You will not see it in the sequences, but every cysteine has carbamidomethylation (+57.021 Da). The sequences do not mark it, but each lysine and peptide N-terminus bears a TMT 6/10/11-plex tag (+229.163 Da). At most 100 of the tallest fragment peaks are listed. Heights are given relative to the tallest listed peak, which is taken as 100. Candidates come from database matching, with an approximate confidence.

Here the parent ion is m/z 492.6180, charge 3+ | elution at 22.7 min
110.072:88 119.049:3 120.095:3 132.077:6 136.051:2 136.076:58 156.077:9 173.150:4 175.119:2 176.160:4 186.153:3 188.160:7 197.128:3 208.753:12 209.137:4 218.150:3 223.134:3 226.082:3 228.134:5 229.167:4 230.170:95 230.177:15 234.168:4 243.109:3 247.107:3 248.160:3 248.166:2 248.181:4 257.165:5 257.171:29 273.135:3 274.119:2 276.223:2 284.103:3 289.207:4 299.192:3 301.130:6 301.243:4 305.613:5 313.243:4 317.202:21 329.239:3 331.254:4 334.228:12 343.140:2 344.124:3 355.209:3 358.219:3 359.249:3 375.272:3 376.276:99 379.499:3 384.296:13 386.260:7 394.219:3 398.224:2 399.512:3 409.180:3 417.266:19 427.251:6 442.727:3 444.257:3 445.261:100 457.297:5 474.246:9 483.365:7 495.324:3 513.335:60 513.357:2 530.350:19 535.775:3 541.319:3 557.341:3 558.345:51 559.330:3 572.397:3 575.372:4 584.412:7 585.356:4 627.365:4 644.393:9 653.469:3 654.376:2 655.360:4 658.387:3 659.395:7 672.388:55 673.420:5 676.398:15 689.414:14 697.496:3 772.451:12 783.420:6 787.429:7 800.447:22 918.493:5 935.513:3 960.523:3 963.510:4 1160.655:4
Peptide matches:
#1 SQLNQYHK, 99%
PTMs: only the fixed ones | Share of listed intensity explained: 73% | Bonds covered: 7 of 7 | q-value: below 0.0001 | Measured neutral mass: 1474.832 Da | Residues whose order the peaks leave open: none
Peaks accounted for: [(110.072, "imm(H)"), (136.076, "imm(Y)"), (228.134, "LN internal"), (230.170, "tag ion"), (243.109, "NQ internal"), (257.171, "y2²⁺"), (273.135, "YH-CO internal"), (289.207, "a1"), (301.130, "YH internal"), (317.202, "b1"), (359.249, "y1-NH3"), (376.276, "y1"), (394.219, "y4-NH3²⁺"), (417.266, "a2"), (427.251, "b2-H2O"), (445.261, "b2"), (495.324, "y2-H2O"), (513.335, "y2"), (530.350, "a3"), (541.319, "b3-NH3"), (558.345, "b3"), (644.393, "a4"), (654.376, "b4-H2O"), (655.360, "b4-NH3"), (658.387, "y3-H2O"), (672.388, "b4"), (676.398, "y3"), (772.451, "a5"), (783.420, "b5-NH3"), (787.429, "y4-NH3"), (800.447, "b5"), (918.493, "y5"), (935.513, "a6"), (963.510, "b6")]

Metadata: The analysed material came from Homo sapiens. Conditions of this sample: run type: fraction series; material: cells; fraction: 7. Digested with trypsin. The instrument was Q Exactive HF, and the fragmentation method was HCD.